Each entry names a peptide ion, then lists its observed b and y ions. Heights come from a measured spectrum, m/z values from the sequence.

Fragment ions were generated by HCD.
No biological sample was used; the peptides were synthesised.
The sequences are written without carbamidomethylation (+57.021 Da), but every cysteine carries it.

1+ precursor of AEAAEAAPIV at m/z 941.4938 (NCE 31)
201.087=38 [b2];272.124=100 [b3];
328.223=94 [y3];343.161=68 [b4];
399.260=36 [y4];472.204=32 [b5];
543.241=73 [b6];614.278=35 [b7]

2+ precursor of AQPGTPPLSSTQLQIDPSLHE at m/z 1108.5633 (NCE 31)
200.103=26 [b2];285.119=57 [y2];
297.156=5 [b3];354.177=3 [b4];
398.203=8 [y3];455.225=13 [b5];
485.235=4 [y4];552.278=2 [b6];
582.288=100 [y5];697.315=18 [y6];
810.399=6 [y7];832.928=3 [y15^2+];
849.446=1 [b9];881.455=71 [y16^2+];
931.978=1 [y17^2+];936.479=1 [b10];
938.458=6 [y8];1009.015=26 [y19^2+];
1051.542=6 [y9];1179.600=2 [y10];
1280.648=3 [y11];1367.680=5 [y12];
1454.712=6 [y13];1567.796=1 [y14];
1664.849=5 [y15];1761.902=12 [y16]

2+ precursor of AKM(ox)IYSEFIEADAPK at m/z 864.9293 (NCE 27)
147.113=11 [y1];200.139=51 [b2];
244.166=54 [y2];315.203=25 [y3];
347.175=32 [b3];430.230=10 [y4];
460.259=26 [b4];501.267=17 [y5];
623.322=19 [b5];630.309=26 [y6];
710.354=6 [b6];743.393=15 [y7];
765.363=7 [y13^2+];829.411=19 [y14^2+];
839.397=7 [b7];890.462=28 [y8];
986.465=9 [b8];1019.504=17 [y9];
1099.549=6 [b9];1106.536=79 [y10];
1228.592=4 [b10];1269.600=100 [y11];
1299.629=2 [b11];1382.684=48 [y12];
1414.656=12 [b12];1485.693=12 [b13];
1529.719=27 [y13]

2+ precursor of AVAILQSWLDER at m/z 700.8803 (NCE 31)
171.113=40 [b2];175.119=26 [y1];
242.150=100 [b3];304.162=38 [y2];
355.234=42 [b4];419.188=10 [y3];
468.318=7 [b5];523.767=6 [y8^2+];
532.273=10 [y4];718.352=24 [y5];
805.384=58 [y6];933.442=67 [y7];
1046.526=85 [y8];1159.611=15 [y9];
1230.648=29 [y10]

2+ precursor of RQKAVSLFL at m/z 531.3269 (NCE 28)
132.102=24 [y1];279.170=99 [y2];
285.167=4 [b2];292.187=3 [b5^2+];
335.703=2 [b6^2+];392.254=34 [y3];
413.262=6 [b3];465.780=36 [b8^2+];
479.286=3 [y4];484.299=10 [b4];
578.355=2 [y5];583.367=37 [b5];
649.392=1 [y6];670.399=18 [b6];
783.484=100 [b7];930.552=17 [b8]

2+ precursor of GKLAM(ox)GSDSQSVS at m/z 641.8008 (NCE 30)
106.050=4 [y1];186.124=39 [b2];
205.118=56 [y2];292.150=11 [y3];
299.208=8 [b3];370.245=18 [b4];
432.200=14 [b9^2+];496.229=29 [b10^2+];
517.280=15 [b5];539.745=76 [b11^2+];
589.280=7 [b12^2+];661.334=14 [b7];
776.361=32 [b8];863.393=35 [b9];
991.451=56 [b10];1078.483=100 [b11]

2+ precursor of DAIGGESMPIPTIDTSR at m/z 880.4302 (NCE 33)
175.119=3 [y1];187.071=6 [b2];
262.151=1 [y2];300.155=4 [b3];
357.177=5 [b4];363.199=13 [y3];
414.198=2 [b5];478.226=7 [y4];
543.241=3 [b6];591.310=2 [y5];
630.273=4 [b7];692.357=2 [y6];
761.313=1 [b8];789.410=46 [y7];
902.494=3 [y8];999.547=100 [y9];
1130.587=11 [y10];1217.620=18 [y11];
1346.662=3 [y12];1403.683=4 [y13];
1460.705=9 [y14]

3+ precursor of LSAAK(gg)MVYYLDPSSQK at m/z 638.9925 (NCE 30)
147.113=6 [y1];201.123=16 [b2];
272.160=2 [b3];273.648=8 [y5^2+];
275.171=3 [y2];343.198=3 [b4];
362.203=7 [y3];387.703=1 [y7^2+];
408.226=2 [b7^2+];449.235=6 [y4];
469.235=1 [y8^2+];489.758=1 [b8^2+];
546.288=100 [y5];585.336=6 [b5];
661.315=39 [y6];716.376=11 [b6];
774.399=31 [y7];786.890=3 [y12^2+];
815.444=16 [b7];822.409=2 [y13^2+];
857.927=1 [y14^2+];901.443=2 [y15^2+];
937.463=26 [y8];978.508=15 [b8];
1100.526=19 [y9];1141.571=5 [b9];
1199.594=5 [y10];1330.635=5 [y11]